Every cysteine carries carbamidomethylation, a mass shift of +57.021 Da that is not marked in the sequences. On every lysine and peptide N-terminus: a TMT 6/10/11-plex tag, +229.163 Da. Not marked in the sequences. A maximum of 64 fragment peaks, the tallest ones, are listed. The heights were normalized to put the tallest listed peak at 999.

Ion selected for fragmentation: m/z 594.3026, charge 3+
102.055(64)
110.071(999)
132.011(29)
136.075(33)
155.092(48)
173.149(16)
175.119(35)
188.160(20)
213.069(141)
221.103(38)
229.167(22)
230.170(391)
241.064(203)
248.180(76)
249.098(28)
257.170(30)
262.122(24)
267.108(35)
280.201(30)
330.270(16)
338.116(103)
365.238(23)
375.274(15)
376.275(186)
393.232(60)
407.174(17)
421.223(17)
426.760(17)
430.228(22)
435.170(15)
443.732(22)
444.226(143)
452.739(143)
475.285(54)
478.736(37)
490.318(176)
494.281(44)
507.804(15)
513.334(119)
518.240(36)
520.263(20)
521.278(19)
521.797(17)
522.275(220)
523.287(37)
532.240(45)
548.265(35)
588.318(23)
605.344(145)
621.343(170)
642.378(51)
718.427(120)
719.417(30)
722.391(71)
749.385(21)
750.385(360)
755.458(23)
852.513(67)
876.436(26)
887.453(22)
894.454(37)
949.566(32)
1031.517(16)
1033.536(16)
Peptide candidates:
1) YEVEH(ox)CLDNK	70%
2) another sequence or form	30%
Fragment assignments:
102.055  Imm-E
110.071  Imm-H
136.075  Imm-Y
230.170  whole tag
365.238  a1+
376.275  y1+
393.232  b1+
490.318  y2+
494.281  a2+
522.275  b2+
532.240  b6++
588.318  y3-NH3+
605.344  y3+
621.343  b3+
718.427  y4+
722.391  a4+
750.385  b4+
1031.517  y6+

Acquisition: Sampled organism(s): Bos taurus. Recorded for this sample: strain: Holstein; material: blood plasma. Enzyme: trypsin. Acquired on Q Exactive Plus.